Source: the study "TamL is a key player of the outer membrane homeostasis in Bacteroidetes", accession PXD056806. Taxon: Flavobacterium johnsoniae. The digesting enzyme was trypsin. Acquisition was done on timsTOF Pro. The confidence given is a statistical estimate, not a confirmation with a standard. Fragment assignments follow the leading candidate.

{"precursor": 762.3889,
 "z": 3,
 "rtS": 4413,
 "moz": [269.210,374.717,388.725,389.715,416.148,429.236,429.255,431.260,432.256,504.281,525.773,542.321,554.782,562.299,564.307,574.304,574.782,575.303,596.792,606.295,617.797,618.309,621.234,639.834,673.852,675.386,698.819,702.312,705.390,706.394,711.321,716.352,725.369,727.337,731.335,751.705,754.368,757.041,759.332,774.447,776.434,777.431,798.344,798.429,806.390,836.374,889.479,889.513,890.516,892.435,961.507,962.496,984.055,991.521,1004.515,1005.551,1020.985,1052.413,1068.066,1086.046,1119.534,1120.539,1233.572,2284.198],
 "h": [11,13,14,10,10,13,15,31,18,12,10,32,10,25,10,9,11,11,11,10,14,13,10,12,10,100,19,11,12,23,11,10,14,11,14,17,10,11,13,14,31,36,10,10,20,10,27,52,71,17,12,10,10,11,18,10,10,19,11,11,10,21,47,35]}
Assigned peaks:
431.260,y4
562.299,y5
675.386,y6
774.447,y7
889.479,y8
1004.515,y9
1119.534,y10
1233.572,y11
698.819,y12++
542.321,b5
705.390,b6
776.434,b7
388.725,b7++
889.513,b8
575.303,b10-NH3++
Peptide: SNKVIYAIYNDDDVLMNAVK
Probability: 0.99
Alternatives: none found
PTMs: none
Molecular formula: C101H161N25O33S
Mass error: +1.7 ppm
Backbone bonds with an ion: 12 of 19
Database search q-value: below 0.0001
Species: Flavobacterium johnsoniae
Precursor neutral mass: 2284.145 Da
Order not shown by the fragments: S1-I5, N17-K20